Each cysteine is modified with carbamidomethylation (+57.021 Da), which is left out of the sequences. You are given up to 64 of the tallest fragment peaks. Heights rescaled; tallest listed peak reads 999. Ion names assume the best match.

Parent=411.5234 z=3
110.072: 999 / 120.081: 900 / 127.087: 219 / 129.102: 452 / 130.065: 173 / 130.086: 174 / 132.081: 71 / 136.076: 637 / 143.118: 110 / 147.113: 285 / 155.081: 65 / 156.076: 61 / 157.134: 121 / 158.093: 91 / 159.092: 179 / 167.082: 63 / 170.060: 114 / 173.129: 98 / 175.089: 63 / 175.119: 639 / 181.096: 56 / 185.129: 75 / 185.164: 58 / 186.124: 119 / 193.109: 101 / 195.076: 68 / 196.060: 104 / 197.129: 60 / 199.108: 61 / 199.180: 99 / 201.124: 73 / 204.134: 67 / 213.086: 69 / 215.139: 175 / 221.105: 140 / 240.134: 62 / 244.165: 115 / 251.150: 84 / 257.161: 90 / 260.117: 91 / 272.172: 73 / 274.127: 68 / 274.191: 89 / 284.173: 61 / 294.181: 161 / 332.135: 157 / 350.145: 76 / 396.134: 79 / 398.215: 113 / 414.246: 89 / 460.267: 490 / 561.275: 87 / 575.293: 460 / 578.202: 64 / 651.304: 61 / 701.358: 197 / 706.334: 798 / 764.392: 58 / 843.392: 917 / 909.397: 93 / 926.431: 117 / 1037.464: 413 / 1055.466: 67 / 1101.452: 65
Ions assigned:
* 110.072 = imm H
* 158.093 = y1-NH3+
* 159.092 = imm W
* 175.119 = y1+
* 215.139 = a2+
* 257.161 = y2-NH3+
* 460.267 = y3+
* 575.293 = y4+
* 706.334 = y5+
* 843.392 = y6+
* 926.431 = y7-CH4SO+
* 1055.466 = y8-CH4SO+
* 1101.452 = y8-H2O+
Suggested sequence: LEM[Oxidation]HMDWVR
How sure: near certain
Other possibilities: n/a
Modified residues: oxidation on M3
Molecular formula: C53H81N15O15S2
Monoisotopic mass: 1231.5478 Da
Share of listed intensity explained: 42%
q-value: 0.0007
Residues the ladder does not order: L1-M3, W7-V8

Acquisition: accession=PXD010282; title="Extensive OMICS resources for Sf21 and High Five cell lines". The study covers Spodoptera frugiperda and Trichoplusia ni. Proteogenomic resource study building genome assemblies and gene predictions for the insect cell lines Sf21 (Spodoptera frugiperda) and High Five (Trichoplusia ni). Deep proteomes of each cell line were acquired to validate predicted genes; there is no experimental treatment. Conditions of this sample: strain: Sf21; material: cells; extract: tryptic peptides, high pH reversed-phase prefractionated; method: MaxQuant Andromeda peak list, HCD FTMS. Digestion of the proteins employed trypsin. Fragment peaks have been charge-reduced to 1+ wherever their charge could be determined.